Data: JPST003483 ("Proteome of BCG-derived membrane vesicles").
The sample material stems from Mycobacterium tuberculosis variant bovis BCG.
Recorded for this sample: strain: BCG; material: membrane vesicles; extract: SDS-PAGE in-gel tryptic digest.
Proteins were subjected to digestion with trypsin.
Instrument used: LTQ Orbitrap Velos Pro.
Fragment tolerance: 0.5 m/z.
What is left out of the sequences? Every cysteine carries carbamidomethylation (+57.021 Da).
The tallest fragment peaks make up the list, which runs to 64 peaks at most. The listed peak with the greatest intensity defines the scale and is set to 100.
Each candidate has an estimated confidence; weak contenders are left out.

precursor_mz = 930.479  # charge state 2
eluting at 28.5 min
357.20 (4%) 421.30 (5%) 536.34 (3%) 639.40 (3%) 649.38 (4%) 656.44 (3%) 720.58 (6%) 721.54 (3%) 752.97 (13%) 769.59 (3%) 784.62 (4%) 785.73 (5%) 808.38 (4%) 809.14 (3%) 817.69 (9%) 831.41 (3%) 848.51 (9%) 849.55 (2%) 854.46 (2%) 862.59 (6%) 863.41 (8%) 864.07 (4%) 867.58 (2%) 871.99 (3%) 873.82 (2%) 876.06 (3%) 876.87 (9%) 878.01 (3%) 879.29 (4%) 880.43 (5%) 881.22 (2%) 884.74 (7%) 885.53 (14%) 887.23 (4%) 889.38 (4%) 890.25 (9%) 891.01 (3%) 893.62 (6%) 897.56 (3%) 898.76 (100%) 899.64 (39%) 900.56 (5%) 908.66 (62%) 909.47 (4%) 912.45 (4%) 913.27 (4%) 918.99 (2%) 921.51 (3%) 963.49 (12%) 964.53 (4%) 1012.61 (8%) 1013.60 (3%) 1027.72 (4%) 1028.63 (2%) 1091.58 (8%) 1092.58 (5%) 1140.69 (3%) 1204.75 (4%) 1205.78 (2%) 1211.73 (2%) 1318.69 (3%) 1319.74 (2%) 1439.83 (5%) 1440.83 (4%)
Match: ILEGENLKDQALDM[Oxidation]VR
How sure: very high, 99%
Mods: oxidation on M14 | Calculated mass: 1858.9459 Da | Species: Mycobacterium tuberculosis | Neutral mass: 1858.943 Da
Fragment annotation:
357.20 (4%)(unknown) 421.30 (5%)(y3) 536.34 (3%)(y4) 639.40 (3%)(b6-17) 649.38 (4%)(y5) 656.44 (3%)(b6) 720.58 (6%)(unknown) 721.54 (3%)(unknown) 752.97 (13%)(y13^2) 769.59 (3%)(b7) 784.62 (4%)(unknown) 785.73 (5%)(unknown) 808.38 (4%)(unknown) 809.14 (3%)(unknown) 817.69 (9%)(y14^2) 831.41 (3%)(y7-17) 848.51 (9%)(y7) 849.55 (2%)(y7 M+1) 854.46 (2%)(unknown) 862.59 (6%)(unknown) 863.41 (8%)(unknown) 864.07 (4%)(unknown) 867.58 (2%)(unknown) 871.99 (3%)(unknown) 873.82 (2%)(unknown) 876.06 (3%)(unknown) 876.87 (9%)(unknown) 878.01 (3%)(unknown) 879.29 (4%)(unknown) 880.43 (5%)(unknown) 881.22 (2%)(unknown) 884.74 (7%)(unknown) 885.53 (14%)(unknown) 887.23 (4%)(unknown) 889.38 (4%)(unknown) 890.25 (9%)(unknown) 891.01 (3%)(unknown) 893.62 (6%)(unknown) 897.56 (3%)(b8) 898.76 (100%)(unknown) 899.64 (39%)(unknown) 900.56 (5%)(unknown) 908.66 (62%)(unknown) 909.47 (4%)(unknown) 912.45 (4%)(unknown) 913.27 (4%)(unknown) 918.99 (2%)(unknown) 921.51 (3%)(prec-18^2) 963.49 (12%)(y8) 964.53 (4%)(y8 M+1) 1012.61 (8%)(b9) 1013.60 (3%)(b9 M+1) 1027.72 (4%)(unknown) 1028.63 (2%)(unknown) 1091.58 (8%)(y9) 1092.58 (5%)(y9 M+1) 1140.69 (3%)(b10) 1204.75 (4%)(y10) 1205.78 (2%)(y10 M+1) 1211.73 (2%)(b11) 1318.69 (3%)(y11) 1319.74 (2%)(y11 M+1) 1439.83 (5%)(b13) 1440.83 (4%)(b13 M+1)